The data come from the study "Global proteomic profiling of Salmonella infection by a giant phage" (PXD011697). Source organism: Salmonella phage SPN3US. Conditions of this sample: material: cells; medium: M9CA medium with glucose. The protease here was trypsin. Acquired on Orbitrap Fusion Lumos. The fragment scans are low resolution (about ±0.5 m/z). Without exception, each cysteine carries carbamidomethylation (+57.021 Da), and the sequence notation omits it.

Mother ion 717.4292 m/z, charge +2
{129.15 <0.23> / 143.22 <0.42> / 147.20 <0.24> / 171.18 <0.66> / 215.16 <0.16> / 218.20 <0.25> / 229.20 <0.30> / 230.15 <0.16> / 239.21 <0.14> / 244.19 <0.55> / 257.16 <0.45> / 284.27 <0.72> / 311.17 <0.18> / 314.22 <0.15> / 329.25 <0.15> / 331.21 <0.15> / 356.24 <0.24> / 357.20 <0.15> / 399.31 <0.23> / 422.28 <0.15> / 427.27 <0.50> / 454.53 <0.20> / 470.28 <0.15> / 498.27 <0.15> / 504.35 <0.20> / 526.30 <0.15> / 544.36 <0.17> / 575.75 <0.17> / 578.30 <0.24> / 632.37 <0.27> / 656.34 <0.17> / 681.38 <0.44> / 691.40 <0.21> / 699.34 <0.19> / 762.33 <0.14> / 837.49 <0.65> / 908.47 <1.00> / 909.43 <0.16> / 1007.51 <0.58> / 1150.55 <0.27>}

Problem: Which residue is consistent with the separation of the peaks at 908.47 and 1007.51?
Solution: The match is valine (V): gap 99.04, residue mass 99.07.

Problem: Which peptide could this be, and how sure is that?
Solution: AVLE[Methyl]VAGVHNVLAK, 90%

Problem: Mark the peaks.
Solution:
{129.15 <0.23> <y1-H2O> / 143.22 <0.42> <a2> / 147.20 <0.24> <y1> / 171.18 <0.66> <b2> / 215.16 <0.16> <?> / 218.20 <0.25> <y2> / 229.20 <0.30> <?> / 230.15 <0.16> <?> / 239.21 <0.14> <?> / 244.19 <0.55> <?> / 257.16 <0.45> <?> / 284.27 <0.72> <b3> / 311.17 <0.18> <?> / 314.22 <0.15> <y3-NH3> / 329.25 <0.15> <?> / 331.21 <0.15> <y3> / 356.24 <0.24> <?> / 357.20 <0.15> <?> / 399.31 <0.23> <a4> / 422.28 <0.15> <?> / 427.27 <0.50> <b4> / 454.53 <0.20> <?> / 470.28 <0.15> <?> / 498.27 <0.15> <a5> / 504.35 <0.20> <y10^2> / 526.30 <0.15> <b5> / 544.36 <0.17> <y5> / 575.75 <0.17> <y11^2> / 578.30 <0.24> <?> / 632.37 <0.27> <y12^2> / 656.34 <0.17> <?> / 681.38 <0.44> <y6> / 691.40 <0.21> <?> / 699.34 <0.19> <?> / 762.33 <0.14> <?> / 837.49 <0.65> <y8> / 908.47 <1.00> <y9> / 909.43 <0.16> <y9 isotope> / 1007.51 <0.58> <y10> / 1150.55 <0.27> <y11>}

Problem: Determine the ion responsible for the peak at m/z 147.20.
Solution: What appears at m/z 147.20 is y1, namely the last residue (K), charge 1+.

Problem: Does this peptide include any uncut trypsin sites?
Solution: The peptide contains none.

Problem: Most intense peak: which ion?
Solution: m/z 908.47, ion y9, the last 9 residues (AGVHNVLAK), charge 1+.